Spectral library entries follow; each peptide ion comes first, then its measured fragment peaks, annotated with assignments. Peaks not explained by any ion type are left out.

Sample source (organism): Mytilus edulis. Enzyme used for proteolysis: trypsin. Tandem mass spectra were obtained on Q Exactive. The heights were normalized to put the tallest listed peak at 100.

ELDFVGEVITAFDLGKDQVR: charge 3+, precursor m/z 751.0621
175.119 7 y1
187.070 21 internal GE
201.124 8 internal LD-28
215.139 52 a2
219.149 7 internal FV-28
225.123 24 b2-18
229.118 9 internal LD
235.107 12 internal DF-28
243.133 6 b2
247.143 5 internal FV
263.103 25 internal DF
286.140 53 internal VGE
334.140 6 internal AFD
340.149 38 b3-18
358.160 9 b3
376.189 9 internal LDF
385.206 5 internal VGEV
399.222 7 internal GEVI
402.245 23 y3
433.209 7 internal FVGE
487.217 11 b4-18
539.282 5 y9^2
574.805 7 y10^2
625.334 27 y11^2
645.371 9 y5
681.869 19 y12^2
702.392 41 y6
731.401 19 y13^2
815.474 53 y7
824.441 26 y15^2
930.502 37 y8
1077.574 65 y9
1148.600 59 y10
1249.648 100 y11
1362.740 35 y12
Reliability: strong, 90%